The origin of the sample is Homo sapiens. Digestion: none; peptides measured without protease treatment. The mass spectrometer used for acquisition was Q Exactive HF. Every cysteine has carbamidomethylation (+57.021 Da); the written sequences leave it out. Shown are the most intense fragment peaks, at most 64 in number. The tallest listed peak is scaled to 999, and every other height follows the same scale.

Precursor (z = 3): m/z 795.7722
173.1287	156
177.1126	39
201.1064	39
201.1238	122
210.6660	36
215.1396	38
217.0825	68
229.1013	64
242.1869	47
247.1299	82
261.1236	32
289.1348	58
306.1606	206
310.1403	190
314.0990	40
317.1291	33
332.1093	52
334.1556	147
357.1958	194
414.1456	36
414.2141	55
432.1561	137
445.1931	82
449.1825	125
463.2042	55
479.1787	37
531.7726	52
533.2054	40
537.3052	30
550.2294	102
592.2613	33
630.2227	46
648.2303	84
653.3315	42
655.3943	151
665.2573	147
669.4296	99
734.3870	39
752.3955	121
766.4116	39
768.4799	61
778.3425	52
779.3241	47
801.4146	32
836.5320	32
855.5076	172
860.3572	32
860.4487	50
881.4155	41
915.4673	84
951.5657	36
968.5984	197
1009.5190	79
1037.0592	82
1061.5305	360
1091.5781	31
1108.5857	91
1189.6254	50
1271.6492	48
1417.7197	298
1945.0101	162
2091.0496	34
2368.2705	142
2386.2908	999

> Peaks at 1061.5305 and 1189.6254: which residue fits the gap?
A difference of 128.0949 is observed; it matches lysine (K), residue mass 128.0950.

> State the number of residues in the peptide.
Number of residues: 19.

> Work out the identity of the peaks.
173.1287 a(2) | 201.1238 b(2) | 310.1403 y(2) | 357.1958 int. PMK | 414.2141 int. NIW | 537.3052 y(4) | 653.3315 int. PYYTK | 669.4296 b(6) | 752.3955 int. PYYTKV | 801.4146 y(6) | 855.5076 b(7) | 951.5657 b(8)-NH3 | 968.5984 b(8) | 1061.5305 y(8) | 1189.6254 y(9) | 1417.7197 y(11)

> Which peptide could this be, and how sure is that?
1) SIIKNIWIPMKPYYTKVYQ	99%